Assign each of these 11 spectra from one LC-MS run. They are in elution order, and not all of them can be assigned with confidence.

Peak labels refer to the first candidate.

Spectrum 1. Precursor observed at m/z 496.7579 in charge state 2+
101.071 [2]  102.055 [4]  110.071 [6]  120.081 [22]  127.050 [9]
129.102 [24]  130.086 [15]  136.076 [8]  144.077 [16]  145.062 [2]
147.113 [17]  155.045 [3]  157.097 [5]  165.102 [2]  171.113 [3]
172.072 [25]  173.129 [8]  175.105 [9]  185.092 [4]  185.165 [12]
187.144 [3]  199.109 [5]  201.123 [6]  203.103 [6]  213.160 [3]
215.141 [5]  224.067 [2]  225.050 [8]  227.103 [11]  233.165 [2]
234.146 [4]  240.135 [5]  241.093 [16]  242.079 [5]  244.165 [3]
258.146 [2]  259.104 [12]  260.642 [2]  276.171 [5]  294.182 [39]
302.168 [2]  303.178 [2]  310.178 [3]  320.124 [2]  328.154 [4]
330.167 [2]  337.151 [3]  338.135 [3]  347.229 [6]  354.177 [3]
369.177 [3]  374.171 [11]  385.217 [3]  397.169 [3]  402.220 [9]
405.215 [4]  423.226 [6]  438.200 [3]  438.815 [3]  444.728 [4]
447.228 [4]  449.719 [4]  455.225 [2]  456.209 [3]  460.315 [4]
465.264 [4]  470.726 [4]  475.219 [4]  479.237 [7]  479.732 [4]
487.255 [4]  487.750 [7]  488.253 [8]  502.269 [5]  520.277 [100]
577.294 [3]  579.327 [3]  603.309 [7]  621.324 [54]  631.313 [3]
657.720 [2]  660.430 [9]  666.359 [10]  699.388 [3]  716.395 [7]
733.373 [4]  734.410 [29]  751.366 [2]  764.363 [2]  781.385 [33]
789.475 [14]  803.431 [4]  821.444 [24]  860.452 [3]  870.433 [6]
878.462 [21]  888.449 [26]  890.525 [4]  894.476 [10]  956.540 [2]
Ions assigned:
147.113	y1 +K
294.182	y2 +F
423.226	y3 +E
520.277	y4 +P
260.642	y4²⁺
621.324	y5 +T
734.410	y6 +L
821.444	y7 +S
878.462	y8 +G
172.072	b2 +NG
259.104	b3 +S
129.102	y1-H2O
130.086	y1-NH3
276.171	y2-H2O
405.215	y3-H2O
502.269	y4-H2O
603.309	y5-H2O
716.395	y6-H2O
803.431	y7-H2O
402.220	y7-H2O²⁺
860.452	y8-H2O
155.045	b2-NH3
241.093	b3-H2O
242.079	b3-NH3
354.177	b4-H2O
455.225	b5-H2O
456.209	b5-NH3
144.077	a2
487.750	parent-H2O²⁺
127.050	GS-H2O internal
145.062	GS internal
171.113	TP-CO internal
173.129	SL-CO internal
187.144	LT-CO internal
199.109	TP internal
201.123	SL internal
215.141	LT internal
227.103	PE internal
240.135	GSL-H2O internal
258.146	GSL internal
374.171	PEF internal
475.219	TPEF internal
102.055	imm E
120.081	imm F
488.253	parent-H2O²⁺ iso1
Best candidate: NGSLTPEFK, probability 99%
Mass error: +3.8 ppm
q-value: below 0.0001

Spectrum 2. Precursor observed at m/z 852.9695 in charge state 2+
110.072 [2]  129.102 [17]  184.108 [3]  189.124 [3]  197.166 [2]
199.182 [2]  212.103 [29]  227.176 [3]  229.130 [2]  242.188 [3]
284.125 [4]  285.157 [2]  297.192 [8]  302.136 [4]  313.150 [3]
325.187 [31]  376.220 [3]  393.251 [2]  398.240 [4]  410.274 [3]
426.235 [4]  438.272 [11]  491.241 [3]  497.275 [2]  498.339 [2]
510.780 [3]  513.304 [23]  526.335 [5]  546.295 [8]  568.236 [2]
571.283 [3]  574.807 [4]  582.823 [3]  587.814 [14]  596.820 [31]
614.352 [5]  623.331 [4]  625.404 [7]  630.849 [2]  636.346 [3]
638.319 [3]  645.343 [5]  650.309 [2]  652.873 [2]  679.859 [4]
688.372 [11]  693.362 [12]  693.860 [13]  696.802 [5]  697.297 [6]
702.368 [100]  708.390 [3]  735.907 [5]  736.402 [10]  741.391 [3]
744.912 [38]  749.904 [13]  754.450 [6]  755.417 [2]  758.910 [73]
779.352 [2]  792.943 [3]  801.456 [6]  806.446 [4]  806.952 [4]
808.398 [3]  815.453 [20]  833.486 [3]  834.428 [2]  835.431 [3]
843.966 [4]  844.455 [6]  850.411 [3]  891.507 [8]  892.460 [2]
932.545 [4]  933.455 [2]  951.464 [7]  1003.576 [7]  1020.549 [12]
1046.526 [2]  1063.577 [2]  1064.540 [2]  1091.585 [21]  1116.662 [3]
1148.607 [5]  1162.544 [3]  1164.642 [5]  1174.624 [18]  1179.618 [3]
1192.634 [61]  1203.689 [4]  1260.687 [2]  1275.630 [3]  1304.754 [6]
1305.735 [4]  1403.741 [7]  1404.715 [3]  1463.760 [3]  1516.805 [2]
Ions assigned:
376.220	y4
491.241	y5 +D
833.486	y8 +TKL
932.545	y9 +V
1003.576	y10 +A
1116.662	y11 +L
1203.689	y12 +S
1304.754	y13 +T
652.873	y13²⁺
302.136	b3 +ATE
702.368	b7
129.102	y1-H2O
815.453	y8-H2O
284.125	b3-H2O
571.283	b6-H2O
843.966	parent-H2O²⁺
844.455	parent-NH3²⁺
Best candidate: ATEVTSLAVTKLDGTAK, probability 90%
Mass error: -3.6 ppm
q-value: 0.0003

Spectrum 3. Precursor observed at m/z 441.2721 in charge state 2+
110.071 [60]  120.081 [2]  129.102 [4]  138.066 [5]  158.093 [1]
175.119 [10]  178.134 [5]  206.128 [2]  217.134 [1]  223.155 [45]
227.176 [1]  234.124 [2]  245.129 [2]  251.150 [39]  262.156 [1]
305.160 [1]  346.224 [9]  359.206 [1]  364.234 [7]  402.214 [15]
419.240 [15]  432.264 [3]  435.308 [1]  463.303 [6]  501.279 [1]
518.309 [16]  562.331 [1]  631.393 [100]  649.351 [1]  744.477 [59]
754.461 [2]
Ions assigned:
175.119	y1 +R
419.240	y3 +PF
518.309	y4 +V
631.393	y5 +L
744.477	y6 +L
251.150	b2 +HL
364.234	b3 +L
463.303	b4 +V
158.093	y1-NH3
305.160	y2-NH3
402.214	y3-NH3
501.279	y4-NH3
346.224	b3-H2O
223.155	a2
435.308	a4
432.264	parent-H2O²⁺
217.134	PF-CO internal
227.176	LL internal
245.129	PF internal
110.071	imm H
120.081	imm F
Best candidate: HLLVPFR, probability 99%
Mass error: +1.5 ppm
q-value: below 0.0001

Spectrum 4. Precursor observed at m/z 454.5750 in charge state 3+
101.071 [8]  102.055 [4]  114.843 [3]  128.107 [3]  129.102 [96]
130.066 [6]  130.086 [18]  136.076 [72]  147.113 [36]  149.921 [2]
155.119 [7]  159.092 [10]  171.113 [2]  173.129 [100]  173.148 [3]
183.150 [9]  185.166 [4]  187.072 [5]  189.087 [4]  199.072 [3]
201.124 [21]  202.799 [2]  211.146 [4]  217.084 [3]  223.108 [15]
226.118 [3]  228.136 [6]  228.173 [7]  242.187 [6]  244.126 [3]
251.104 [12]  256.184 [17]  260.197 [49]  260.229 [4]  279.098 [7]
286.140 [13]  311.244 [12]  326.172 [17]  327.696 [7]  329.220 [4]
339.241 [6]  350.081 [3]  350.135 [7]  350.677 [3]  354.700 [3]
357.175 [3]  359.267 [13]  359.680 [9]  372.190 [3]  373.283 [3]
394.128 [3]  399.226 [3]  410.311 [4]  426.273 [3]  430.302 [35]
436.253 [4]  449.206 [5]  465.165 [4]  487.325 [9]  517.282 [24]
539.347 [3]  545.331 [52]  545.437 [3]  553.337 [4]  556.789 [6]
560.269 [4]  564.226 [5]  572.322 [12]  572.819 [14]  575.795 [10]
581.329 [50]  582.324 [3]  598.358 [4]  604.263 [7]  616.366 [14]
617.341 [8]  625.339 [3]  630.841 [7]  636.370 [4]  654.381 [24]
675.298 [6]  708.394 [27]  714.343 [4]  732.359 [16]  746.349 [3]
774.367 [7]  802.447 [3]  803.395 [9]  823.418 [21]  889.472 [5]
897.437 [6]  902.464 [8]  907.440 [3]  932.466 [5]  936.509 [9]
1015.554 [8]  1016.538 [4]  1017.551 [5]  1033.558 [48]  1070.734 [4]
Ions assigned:
147.113	y1 +K
260.197	y2 +I
373.283	y3 +I
487.325	y4 +N
616.366	y5 +E
802.447	y6 +W
889.472	y7 +S
1017.551	y8 +Q
630.841	y10²⁺ +DK
217.084	b2 +TD
560.269	b5 +KQS
746.349	b6 +W
129.102	y1-H2O
130.086	y1-NH3
242.187	y2-H2O
598.358	y5-H2O
199.072	b2-H2O
189.087	a2
101.071	imm Q
102.055	imm E
159.092	imm W
Best candidate: TDKQSWENIIK, probability 99%
Mass error: +3.3 ppm
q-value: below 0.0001

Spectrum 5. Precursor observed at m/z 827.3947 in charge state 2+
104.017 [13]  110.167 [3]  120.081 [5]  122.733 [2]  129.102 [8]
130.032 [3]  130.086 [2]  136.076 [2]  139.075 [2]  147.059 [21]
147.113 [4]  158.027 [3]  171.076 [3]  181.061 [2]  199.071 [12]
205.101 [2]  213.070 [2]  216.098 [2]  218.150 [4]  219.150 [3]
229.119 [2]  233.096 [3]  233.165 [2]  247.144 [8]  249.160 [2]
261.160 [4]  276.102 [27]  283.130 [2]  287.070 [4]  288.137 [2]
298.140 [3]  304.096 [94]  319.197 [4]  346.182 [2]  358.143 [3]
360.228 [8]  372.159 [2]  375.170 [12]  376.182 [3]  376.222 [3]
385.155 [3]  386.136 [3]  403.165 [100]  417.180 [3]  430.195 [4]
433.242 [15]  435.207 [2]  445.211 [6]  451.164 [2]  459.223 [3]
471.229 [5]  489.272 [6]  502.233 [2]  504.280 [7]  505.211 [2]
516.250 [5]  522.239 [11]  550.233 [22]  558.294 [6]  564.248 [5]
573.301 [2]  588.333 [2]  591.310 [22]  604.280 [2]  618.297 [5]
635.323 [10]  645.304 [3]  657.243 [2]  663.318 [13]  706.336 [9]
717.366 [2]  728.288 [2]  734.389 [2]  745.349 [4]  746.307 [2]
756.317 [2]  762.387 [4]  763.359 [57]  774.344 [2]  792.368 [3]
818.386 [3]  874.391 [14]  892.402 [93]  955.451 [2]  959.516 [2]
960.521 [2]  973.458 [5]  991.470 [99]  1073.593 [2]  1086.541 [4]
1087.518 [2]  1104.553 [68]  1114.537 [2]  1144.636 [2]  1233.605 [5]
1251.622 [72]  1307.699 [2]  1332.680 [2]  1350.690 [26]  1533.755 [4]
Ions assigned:
147.113	y1 +K
218.150	y2 +A
319.197	y3 +T
376.222	y4 +G
433.242	y5 +G
504.280	y6 +A
591.310	y7 +S
706.336	y8 +D
763.359	y9 +G
892.402	y10 +E
991.470	y11 +V
1104.553	y12 +L
1251.622	y13 +F
1350.690	y14 +V
304.096	b2 +C[+71.0371]E
403.165	b3 +V
550.233	b4 +F
663.318	b5 +L
762.387	b6 +V
129.102	y1-H2O
130.086	y1-NH3
573.301	y7-H2O
745.349	y9-H2O
874.391	y10-H2O
973.458	y11-H2O
1086.541	y12-H2O
1087.518	y12-NH3
1233.605	y13-H2O
1332.680	y14-H2O
385.155	b3-H2O
645.304	b5-H2O
147.059	a1
276.102	a2
375.170	a3
522.239	a4
635.323	a5
734.389	a6
818.386	parent-H2O²⁺
216.098	SAG internal
219.150	VF-CO internal
229.119	EV internal
233.165	FL-CO internal
247.144	VF internal
261.160	FL internal
360.228	VFL internal
489.272	EVFL internal
120.081	imm F
Best candidate: C[+71.0371]EVFLVEGDSAGGTAK, probability 90%

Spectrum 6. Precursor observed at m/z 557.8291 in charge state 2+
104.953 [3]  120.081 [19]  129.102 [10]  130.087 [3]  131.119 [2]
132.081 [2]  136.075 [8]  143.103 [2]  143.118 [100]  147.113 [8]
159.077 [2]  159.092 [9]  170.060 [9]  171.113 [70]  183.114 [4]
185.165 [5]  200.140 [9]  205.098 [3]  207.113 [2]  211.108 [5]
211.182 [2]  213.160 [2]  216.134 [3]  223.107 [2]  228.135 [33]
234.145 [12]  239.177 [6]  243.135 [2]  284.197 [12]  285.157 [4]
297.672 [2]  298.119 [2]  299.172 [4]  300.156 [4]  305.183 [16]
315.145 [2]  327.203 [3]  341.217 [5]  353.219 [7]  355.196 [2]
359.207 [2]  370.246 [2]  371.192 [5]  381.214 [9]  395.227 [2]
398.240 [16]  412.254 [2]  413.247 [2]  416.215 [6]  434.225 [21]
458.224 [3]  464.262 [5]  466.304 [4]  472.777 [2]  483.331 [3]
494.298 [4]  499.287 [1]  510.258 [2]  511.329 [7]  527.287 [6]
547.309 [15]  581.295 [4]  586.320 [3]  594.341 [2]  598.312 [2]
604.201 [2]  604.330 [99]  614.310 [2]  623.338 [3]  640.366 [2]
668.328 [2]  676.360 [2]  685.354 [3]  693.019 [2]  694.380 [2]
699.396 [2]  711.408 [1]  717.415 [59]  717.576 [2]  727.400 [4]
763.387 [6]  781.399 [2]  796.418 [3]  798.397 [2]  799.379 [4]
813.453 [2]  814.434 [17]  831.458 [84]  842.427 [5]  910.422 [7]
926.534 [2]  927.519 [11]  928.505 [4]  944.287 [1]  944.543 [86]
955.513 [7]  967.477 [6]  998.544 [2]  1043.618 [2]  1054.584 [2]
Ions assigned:
147.113	y1 +K
234.145	y2 +S
305.183	y3 +A
434.225	y4 +E
547.309	y5 +L
604.330	y6 +G
717.415	y7 +L
359.207	y7²⁺
831.458	y8 +N
944.543	y9 +L
472.777	y9²⁺
1043.618	y10 +V
171.113	b2 +AV
284.197	b3 +L
398.240	b4 +N
511.329	b5 +L
129.102	y1-H2O
130.087	y1-NH3
216.134	y2-H2O
416.215	y4-H2O
586.320	y6-H2O
813.453	y8-H2O
814.434	y8-NH3
926.534	y9-H2O
927.519	y9-NH3
464.262	y9-NH3²⁺
381.214	b4-NH3
494.298	b5-NH3
143.118	a2
370.246	a4
483.331	a5
159.077	AS internal
185.165	VL-CO internal
200.140	LN-CO internal
213.160	VL internal
228.135	LN internal
243.135	LE internal
285.157	NLG internal
300.156	GLE internal
327.203	VLN internal
341.217	LNL internal
371.192	GLEA internal
Best candidate: AVLNLGLEASK, probability 99%
Mass error: +3.8 ppm
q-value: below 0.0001

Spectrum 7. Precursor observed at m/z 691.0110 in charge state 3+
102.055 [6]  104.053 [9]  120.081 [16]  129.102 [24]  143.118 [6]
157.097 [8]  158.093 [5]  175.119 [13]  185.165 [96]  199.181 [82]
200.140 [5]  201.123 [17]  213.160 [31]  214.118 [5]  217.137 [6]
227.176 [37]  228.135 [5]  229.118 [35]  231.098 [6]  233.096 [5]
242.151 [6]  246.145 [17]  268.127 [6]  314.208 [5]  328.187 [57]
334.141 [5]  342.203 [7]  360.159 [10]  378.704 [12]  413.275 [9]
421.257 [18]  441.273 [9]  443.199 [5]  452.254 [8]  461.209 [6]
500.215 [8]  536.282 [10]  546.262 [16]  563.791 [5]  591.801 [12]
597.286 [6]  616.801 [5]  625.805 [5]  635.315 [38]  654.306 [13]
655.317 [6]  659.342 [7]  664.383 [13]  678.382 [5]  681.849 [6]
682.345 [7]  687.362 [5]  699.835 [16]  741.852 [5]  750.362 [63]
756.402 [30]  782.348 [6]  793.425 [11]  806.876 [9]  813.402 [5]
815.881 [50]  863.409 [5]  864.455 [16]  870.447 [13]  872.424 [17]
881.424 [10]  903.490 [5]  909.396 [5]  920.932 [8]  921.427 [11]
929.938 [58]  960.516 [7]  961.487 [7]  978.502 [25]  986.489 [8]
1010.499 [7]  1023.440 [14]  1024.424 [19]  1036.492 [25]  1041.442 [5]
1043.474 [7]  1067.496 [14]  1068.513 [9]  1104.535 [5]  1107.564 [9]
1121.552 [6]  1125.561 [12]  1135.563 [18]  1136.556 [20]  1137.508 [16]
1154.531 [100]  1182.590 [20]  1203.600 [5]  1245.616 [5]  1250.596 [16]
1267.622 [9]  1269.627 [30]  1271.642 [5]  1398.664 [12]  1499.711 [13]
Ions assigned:
175.119	y1 +R
421.257	y3 +FV
536.282	y4 +D
664.383	y5 +K
793.425	y6 +E
864.455	y7 +A
978.502	y8 +N
1125.561	y9 +F
1182.590	y10 +G
591.801	y10²⁺
1269.627	y11 +S
635.315	y11²⁺
1398.664	y12 +E
699.835	y12²⁺
1499.711	y13 +T
750.362	y13²⁺
815.881	y14²⁺ +M
872.424	y15²⁺ +L
929.938	y16²⁺ +D
986.489	y17²⁺ +I
213.160	b2 +VI
328.187	b3 +D
441.273	b4 +L
158.093	y1-NH3
961.487	y8-NH3
1107.564	y9-H2O
741.852	y13-NH3²⁺
806.876	y14-H2O²⁺
863.409	y15-H2O²⁺
920.932	y16-H2O²⁺
921.427	y16-NH3²⁺
185.165	a2
413.275	a4
201.123	ID-CO internal
229.118	ID internal
231.098	TE internal
233.096	MT internal
342.203	IDL internal
360.159	DLM internal
461.209	DLMT internal
102.055	imm E
104.053	imm M
120.081	imm F
Best candidate: VIDLMTESGFNAEKDFVR, probability 99%
Mass error: +1.0 ppm
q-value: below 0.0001

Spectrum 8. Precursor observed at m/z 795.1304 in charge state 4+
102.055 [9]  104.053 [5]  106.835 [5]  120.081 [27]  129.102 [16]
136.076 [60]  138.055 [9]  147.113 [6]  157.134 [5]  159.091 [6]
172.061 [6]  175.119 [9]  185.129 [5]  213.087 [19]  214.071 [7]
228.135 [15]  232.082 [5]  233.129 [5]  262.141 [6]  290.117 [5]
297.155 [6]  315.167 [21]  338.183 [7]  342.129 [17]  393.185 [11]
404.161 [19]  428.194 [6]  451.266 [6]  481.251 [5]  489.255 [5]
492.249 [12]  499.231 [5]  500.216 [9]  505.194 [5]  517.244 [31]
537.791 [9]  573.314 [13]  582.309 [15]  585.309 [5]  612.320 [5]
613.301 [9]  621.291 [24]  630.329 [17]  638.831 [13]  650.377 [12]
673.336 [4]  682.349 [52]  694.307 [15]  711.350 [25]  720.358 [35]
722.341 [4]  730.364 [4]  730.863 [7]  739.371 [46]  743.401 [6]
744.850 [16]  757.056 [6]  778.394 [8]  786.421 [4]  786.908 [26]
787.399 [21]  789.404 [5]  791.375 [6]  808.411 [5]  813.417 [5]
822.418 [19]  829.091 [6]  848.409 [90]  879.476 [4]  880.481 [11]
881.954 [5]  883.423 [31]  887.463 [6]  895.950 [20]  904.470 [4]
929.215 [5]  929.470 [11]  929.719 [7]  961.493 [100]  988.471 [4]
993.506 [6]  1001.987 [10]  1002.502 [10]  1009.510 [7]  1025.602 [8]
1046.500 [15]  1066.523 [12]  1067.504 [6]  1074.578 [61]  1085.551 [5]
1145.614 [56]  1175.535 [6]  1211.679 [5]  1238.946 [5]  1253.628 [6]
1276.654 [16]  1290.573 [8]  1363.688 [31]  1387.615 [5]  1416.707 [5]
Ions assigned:
147.113	y1 +K
262.141	y2 +D
393.185	y3 +M
492.249	y4 +V
621.291	y5 +E
720.358	y6 +V
883.423	y7 +Y
1046.500	y8 +Y
1175.535	y9 +E
1290.573	y10 +D
1387.615	y11 +P
694.307	y11²⁺
185.129	b2 +AL
1025.602	b9
1211.679	b10 +W
822.418	b14²⁺
895.950	b15²⁺ +F
1001.987	b17²⁺ +PD
1066.523	b18²⁺ +E
711.350	b18³⁺
129.102	y1-H2O
813.417	b14-H2O²⁺
157.134	a2
342.129	PDE internal
505.194	PDEY internal
102.055	imm E
104.053	imm M
120.081	imm F
136.076	imm Y
159.091	imm W
Best candidate: ALNKDEKLIWDTSEFPDEYYVEVMDK, probability 99%
Mass error: +0.8 ppm
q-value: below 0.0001

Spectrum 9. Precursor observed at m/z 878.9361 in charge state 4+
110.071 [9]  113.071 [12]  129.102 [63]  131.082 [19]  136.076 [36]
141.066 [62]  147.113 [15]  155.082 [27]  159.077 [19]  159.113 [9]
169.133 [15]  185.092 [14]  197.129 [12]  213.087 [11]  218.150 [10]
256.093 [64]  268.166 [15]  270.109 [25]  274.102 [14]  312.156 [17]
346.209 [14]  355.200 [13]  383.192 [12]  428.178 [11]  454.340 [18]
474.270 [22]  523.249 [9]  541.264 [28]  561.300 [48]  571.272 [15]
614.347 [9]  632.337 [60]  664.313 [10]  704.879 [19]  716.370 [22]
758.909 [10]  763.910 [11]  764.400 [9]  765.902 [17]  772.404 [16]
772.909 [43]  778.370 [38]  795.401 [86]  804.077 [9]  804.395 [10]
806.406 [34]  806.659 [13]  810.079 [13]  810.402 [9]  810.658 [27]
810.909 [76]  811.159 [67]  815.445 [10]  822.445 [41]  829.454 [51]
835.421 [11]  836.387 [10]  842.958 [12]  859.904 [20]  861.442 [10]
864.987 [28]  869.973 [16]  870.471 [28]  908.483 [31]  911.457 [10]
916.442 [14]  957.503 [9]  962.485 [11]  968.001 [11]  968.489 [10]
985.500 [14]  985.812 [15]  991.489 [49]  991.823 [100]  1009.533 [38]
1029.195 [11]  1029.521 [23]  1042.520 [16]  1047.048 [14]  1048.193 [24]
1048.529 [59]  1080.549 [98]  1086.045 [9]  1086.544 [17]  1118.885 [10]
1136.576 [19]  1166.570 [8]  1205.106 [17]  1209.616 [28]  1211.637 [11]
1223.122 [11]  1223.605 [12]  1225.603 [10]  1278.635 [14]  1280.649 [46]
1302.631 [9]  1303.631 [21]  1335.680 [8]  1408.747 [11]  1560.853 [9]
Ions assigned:
147.113	y1 +K
218.150	y2 +A
346.209	y4 +GA
474.270	y6 +GA
561.300	y7 +S
632.337	y8 +A
795.401	y9 +Y
908.483	y10 +L
1009.533	y11 +T
1209.616	y13 +EA
1280.649	y14 +A
1408.747	y15 +K
704.879	y15²⁺
842.958	y17²⁺ +YI
1086.045	y21²⁺
1136.576	y22²⁺ +T
1205.106	y23²⁺ +H
1278.635	y24²⁺ +F
962.485	y27³⁺ +TDI
991.489	y28³⁺ +S
1029.195	y29³⁺ +L
1048.193	y30³⁺ +G
810.658	y31⁴⁺ +P
1118.885	y32³⁺ +D
159.077	b2 +GT
274.102	b3 +D
428.178	b5 +PG
541.264	b6 +L
129.102	y1-H2O
778.370	y9-NH3
141.066	b2-H2O
256.093	b3-H2O
523.249	b6-H2O
131.082	a2
155.082	PG internal
185.092	DP-CO internal
213.087	DP internal
268.166	PGL internal
270.109	DPG internal
355.200	PGLS internal
383.192	DPGL internal
571.272	PGLSTD internal
110.071	imm H
136.076	imm Y
810.909	y31⁴⁺ iso1
811.159	y31⁴⁺ iso2
991.823	y28³⁺ iso1
1029.521	y29³⁺ iso1
1048.529	y30³⁺ iso1
1086.544	y21²⁺ iso1
Best candidate: GTDPGLSTDIFHTEELDYIKAEATLYASGAGAAK, probability 99%
Mass error: +4.5 ppm
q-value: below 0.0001

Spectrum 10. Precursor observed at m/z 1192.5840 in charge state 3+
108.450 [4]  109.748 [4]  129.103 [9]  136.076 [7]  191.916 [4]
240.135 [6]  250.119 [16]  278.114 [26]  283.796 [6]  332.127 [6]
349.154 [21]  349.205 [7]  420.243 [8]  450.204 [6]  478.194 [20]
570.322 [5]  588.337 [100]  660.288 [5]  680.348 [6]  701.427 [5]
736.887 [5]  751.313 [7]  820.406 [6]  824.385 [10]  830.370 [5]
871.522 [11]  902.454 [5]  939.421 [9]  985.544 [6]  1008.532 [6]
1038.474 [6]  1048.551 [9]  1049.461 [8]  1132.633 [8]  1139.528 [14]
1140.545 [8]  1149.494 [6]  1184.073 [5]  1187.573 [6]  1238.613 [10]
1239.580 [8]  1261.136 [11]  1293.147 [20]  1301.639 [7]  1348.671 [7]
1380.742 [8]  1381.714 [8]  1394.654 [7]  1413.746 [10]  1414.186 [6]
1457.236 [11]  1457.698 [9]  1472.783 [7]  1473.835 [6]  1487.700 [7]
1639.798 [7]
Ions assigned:
349.205	y3 +TTK
420.243	y4 +A
588.337	y6 +PA
701.427	y7 +I
871.522	y9 +GL
1132.633	y11 +FN
1380.742	y13 +TM[Oxidation]
278.114	b2 +NY
349.154	b3 +A
478.194	b4 +E
751.313	b6 +WS
1049.461	b9 +LQG
129.103	y1-H2O
570.322	y6-H2O
332.127	b3-NH3
250.119	a2
240.135	PAA internal
136.076	imm Y
Best candidate: NYAEWSLQGTMAEKPENVFTM[Oxidation]FNGLIPAATTK, probability 80%; or NYAEWSLQGTM[Oxidation]AEKPENVFTMFNGLIPAATTK, probability 10%

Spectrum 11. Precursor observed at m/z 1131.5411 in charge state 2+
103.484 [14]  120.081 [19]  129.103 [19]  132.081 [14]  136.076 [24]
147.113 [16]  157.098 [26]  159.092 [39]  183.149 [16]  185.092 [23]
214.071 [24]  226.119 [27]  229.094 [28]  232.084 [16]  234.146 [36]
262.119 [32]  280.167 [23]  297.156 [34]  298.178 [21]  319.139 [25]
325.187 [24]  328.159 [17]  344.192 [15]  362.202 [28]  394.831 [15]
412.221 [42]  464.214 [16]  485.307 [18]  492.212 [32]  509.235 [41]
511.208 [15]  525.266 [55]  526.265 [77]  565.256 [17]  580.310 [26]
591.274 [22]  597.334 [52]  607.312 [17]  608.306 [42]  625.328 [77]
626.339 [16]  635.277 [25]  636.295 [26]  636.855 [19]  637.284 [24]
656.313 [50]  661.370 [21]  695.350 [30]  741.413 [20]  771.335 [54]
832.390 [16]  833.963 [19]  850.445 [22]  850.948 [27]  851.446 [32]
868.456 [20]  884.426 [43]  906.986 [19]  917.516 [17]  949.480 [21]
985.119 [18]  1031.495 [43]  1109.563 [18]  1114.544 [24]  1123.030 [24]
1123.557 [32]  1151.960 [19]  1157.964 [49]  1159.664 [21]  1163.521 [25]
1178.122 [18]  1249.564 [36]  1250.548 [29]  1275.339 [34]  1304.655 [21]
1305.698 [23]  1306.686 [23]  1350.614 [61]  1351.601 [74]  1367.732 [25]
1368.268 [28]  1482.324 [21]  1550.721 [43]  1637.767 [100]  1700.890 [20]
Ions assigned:
147.113	y1 +K
234.146	y2 +S
362.202	y3 +Q
525.266	y4 +Y
656.313	y5 +M
771.335	y6 +D
884.426	y7 +L
1031.495	y8 +F
1249.564	y10 +SM
1350.614	y11 +T
1550.721	y13 +SL
1637.767	y14 +S
185.092	b2 +SP
298.178	b3 +L
412.221	b4 +N
526.265	b5 +N
625.328	b6 +V
129.103	y1-H2O
344.192	y3-H2O
280.167	b3-H2O
509.235	b5-NH3
607.312	b6-H2O
608.306	b6-NH3
157.098	a2
597.334	a6
1123.030	parent-NH3²⁺
229.094	NN internal
325.187	PLN internal
120.081	imm F
136.076	imm Y
Best candidate: SPLNNVSSLTSMFLDMYQSK, probability 99%
Mass error: -1.4 ppm
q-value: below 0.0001

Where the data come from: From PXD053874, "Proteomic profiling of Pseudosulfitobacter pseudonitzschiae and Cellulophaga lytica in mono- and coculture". The study's record names Cellulophaga lytica and Pseudosulfitobacter pseudonitzschiae. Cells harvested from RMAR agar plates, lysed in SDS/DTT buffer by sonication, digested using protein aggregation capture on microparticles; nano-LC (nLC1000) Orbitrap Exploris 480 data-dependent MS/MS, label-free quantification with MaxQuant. Digestion enzyme: trypsin. The peptide ions were fragmented by HCD; the mass spectrometer was Orbitrap Exploris 480.